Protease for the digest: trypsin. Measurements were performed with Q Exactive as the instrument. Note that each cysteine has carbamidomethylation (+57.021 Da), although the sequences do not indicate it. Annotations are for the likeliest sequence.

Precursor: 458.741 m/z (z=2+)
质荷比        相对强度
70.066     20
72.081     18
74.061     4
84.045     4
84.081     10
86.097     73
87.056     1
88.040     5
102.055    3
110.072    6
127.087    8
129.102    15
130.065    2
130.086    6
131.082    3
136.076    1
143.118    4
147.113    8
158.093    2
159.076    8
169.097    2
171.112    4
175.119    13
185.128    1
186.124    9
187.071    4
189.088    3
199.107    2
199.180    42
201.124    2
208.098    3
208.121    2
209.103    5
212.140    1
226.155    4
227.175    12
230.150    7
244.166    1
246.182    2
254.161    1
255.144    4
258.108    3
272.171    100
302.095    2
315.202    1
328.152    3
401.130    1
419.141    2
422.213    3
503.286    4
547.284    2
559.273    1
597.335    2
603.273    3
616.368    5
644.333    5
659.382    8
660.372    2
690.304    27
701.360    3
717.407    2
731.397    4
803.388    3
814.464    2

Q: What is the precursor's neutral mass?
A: 915.467 Da; that is (m/z − 1.00728) times 2.

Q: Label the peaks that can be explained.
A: y2 = 272.171, Imm-L/I = 86.097, a2 = 199.180, y6 = 690.304, Imm-P = 70.066, y1 = 175.119, b2 = 227.175, Imm-D = 88.040, Imm-T = 74.061, y2-17 = 255.144, y5 = 603.273, y7 = 803.388, internal ST = 189.088, internal STDD = 419.141, y1-17 = 158.093, internal LS = 201.124, y2-18 = 254.161

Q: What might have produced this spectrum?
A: LLSTDDPR (prob. 0.99)
Probable second peptide in the scan: NVHAHPTLGEAVK [z=3] - y1 = 147.113, y2 = 246.182, b4 = 422.213, b5 = 559.273, y6 = 616.368, y8 = 814.464